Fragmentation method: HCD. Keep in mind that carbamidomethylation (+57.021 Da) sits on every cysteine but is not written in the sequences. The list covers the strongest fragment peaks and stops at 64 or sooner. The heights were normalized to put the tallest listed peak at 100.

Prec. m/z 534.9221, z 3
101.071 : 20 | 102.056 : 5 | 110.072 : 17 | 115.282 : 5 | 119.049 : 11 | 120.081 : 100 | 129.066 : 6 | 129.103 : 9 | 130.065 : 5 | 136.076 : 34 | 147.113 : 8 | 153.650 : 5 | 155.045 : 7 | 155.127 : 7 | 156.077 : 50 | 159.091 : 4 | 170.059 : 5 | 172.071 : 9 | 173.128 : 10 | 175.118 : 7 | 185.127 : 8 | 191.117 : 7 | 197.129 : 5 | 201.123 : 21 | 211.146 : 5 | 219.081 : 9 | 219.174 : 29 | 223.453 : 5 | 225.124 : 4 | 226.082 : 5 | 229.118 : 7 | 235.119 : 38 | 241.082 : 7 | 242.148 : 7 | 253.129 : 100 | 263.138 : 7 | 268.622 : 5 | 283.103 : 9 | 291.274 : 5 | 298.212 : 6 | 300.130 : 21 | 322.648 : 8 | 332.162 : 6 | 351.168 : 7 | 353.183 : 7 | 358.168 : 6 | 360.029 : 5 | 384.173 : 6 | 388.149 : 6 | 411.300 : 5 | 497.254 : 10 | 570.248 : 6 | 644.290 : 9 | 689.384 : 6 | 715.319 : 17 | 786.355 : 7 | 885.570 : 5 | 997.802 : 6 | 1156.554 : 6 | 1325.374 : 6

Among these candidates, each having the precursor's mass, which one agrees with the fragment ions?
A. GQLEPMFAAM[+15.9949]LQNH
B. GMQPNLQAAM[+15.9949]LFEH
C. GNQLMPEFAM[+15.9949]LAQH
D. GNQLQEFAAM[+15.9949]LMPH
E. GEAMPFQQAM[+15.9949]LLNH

Best fit: D

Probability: 99%
What each peak is:
- 101.071: immonium Q
- 102.056: immonium E
- 110.072: immonium H
- 120.081: immonium F
- 155.045: b2-NH3
- 156.077: y1
- 172.071: b2
- 219.081: int. AM[+15.9949]
- 235.119: y2-H2O
- 242.148: int. QL
- 253.129: y2
- 283.103: b3-NH3
- 300.130: b3
- 322.648: y5++
- 332.162: int. AM[+15.9949]L
- 358.168: y6++
- 384.173: y3
- 497.254: y4
- 644.290: y5
- 715.319: y6